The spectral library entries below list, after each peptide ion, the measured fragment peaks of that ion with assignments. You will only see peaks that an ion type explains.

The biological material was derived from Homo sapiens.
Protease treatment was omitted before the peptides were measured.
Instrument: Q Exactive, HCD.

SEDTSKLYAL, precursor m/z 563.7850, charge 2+
	84.045  57 imm E-H2O
	84.081  135 imm K-NH3
	86.097  810 imm L/I
	102.055  94 imm E
	132.102  651 y1
	136.076  305 imm Y
	189.087  1000 a2
	203.139  369 y2
	207.112  44 internal-YA-CO
	216.134  64 internal-SK
	217.082  809 b2
	235.108  68 internal-YA
	332.109  159 b3
	430.266  46 internal-TSKL
	432.209  52 internal-DTSK
	433.157  73 b4
	476.286  71 internal-KLYA
	607.382  71 y5
	648.283  39 b6
	694.412  132 y6
	743.354  87 b7-H2O
	761.371  219 b7
	795.461  119 y7
	892.486  57 y8-H2O
	896.436  37 a8
	906.416  54 b8-H2O
	910.487  361 y8
	924.431  188 b8
	977.459  44 b9-H2O
	995.466  152 b9
Estimated confidence: 99%

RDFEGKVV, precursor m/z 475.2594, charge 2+
	72.082  972 imm V
	84.045  53 imm E-H2O
	84.081  355 imm K-NH3
	102.055  79 imm E
	118.087  129 y1
	120.081  40 imm F
	159.076  245 internal-EG-CO
	186.124  216 internal-GK
	187.071  340 internal-EG
	217.155  316 y2
	272.136  39 b2
	358.178  77 b6-H2O++
	367.185  139 b6++
	407.714  599 b7-H2O++
	416.719  1000 b7++
	466.257  92 parent-H2O++
	548.247  291 b4
	587.257  58 b5-H2O
	605.267  537 b5
	733.362  927 b6
	832.424  45 b7
Estimated confidence: 99%